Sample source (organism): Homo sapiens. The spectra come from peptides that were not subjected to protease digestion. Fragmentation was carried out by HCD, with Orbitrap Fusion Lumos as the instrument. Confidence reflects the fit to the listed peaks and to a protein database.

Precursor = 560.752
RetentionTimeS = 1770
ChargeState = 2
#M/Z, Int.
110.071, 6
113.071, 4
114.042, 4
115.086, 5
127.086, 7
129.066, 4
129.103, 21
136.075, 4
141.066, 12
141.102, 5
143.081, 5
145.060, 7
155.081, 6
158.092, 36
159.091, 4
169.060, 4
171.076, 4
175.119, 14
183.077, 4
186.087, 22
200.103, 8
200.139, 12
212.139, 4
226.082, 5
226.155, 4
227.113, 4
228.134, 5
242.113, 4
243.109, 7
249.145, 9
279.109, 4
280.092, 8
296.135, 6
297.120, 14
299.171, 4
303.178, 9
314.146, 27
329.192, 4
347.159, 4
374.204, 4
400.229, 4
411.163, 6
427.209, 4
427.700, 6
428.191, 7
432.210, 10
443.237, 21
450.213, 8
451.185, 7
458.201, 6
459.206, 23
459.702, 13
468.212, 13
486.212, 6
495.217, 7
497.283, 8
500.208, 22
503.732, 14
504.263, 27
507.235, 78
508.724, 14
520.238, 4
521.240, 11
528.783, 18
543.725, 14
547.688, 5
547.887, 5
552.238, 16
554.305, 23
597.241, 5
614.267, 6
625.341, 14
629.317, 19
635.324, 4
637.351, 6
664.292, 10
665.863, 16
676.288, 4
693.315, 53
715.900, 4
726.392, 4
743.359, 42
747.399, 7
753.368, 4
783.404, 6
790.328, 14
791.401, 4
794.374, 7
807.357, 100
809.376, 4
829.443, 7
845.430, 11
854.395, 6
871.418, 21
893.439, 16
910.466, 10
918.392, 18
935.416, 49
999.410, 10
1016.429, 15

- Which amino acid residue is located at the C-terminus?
  R, that is, arginine.

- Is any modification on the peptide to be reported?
  Yes, list oxidation on M7.

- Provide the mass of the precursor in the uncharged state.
  1119.489 Da, from (m/z − 1.00728) × 2.

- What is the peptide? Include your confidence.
  NAQNWGM[Oxidation]QR - 99%

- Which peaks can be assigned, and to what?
  807.357  y_6
507.235  y_4
693.315  y_5
935.416  y_7
743.359  y_6-CH4SO
158.092  a_2
314.146  b_3
186.087  b_2
443.237  y_4-CH4SO
871.418  y_7-CH4SO
629.317  y_5-CH4SO
918.392  y_7-NH3
552.238  parent-NH3 2+
175.119  y_1
297.120  b_3-NH3
790.328  y_6-NH3
503.732  y_8 2+
459.702  y_7-NH3 2+
468.212  y_7 2+
303.178  y_2
200.103  int(AQ)
450.213  y_3
428.191  b_4
243.109  int(QN)
495.217  y_8-NH3 2+
411.163  b_4-NH3
296.135  b_3-H2O
614.267  b_5
486.212  int(QNWG)
597.241  b_5-NH3
676.288  y_5-NH3
347.159  y_5 2+
159.091  imm W
169.060  b_2-NH3

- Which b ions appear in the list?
  b2, b3, b4 and b5.

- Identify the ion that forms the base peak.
  That's y_6 at m/z 807.357, in other words the last 6 residues (NWGMQR), charge 1+.

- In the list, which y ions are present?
  y1, y2, y3, y4, y5, y6, y7 and y8.